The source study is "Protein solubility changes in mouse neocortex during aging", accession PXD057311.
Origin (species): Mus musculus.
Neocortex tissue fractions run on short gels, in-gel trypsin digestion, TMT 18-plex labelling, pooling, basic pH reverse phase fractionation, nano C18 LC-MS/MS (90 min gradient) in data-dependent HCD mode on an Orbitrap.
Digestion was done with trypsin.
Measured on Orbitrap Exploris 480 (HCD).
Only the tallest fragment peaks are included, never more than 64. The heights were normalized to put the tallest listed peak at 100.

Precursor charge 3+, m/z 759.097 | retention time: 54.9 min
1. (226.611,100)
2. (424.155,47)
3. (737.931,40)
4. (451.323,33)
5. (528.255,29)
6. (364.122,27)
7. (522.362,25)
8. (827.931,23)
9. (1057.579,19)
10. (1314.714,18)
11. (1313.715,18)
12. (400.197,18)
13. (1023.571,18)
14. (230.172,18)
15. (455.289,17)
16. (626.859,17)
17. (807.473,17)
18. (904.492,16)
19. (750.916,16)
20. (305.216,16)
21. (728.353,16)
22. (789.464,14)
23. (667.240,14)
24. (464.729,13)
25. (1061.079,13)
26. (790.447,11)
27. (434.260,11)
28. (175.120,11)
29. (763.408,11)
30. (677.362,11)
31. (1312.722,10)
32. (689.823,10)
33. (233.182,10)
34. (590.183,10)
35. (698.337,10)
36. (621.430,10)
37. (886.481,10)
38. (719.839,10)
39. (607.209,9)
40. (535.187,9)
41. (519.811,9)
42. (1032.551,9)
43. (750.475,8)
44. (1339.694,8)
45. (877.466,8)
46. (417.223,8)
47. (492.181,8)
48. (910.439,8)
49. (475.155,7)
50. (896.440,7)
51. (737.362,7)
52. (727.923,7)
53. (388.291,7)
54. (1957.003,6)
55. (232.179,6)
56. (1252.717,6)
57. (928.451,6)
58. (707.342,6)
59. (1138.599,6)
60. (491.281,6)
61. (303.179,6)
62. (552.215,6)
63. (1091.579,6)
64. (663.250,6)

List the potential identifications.
[TMTpro]-K[TMTpro]GDEVDGTDEVAK[TMTpro]
Confidence: 0.99

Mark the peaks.
451.323 y1 | 522.362 y2 | 621.430 y3 | 750.475 y4 | 1023.571 y7 | 1138.599 y8 | 455.289 b3 2+ | 519.811 b4 2+ | 1252.717 b6 | 626.859 b6 2+ | 763.408 b9 2+ | 827.931 b10 2+ | 877.466 b11 2+ | 305.216 intact tag

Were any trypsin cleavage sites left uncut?
1 missed, following K1.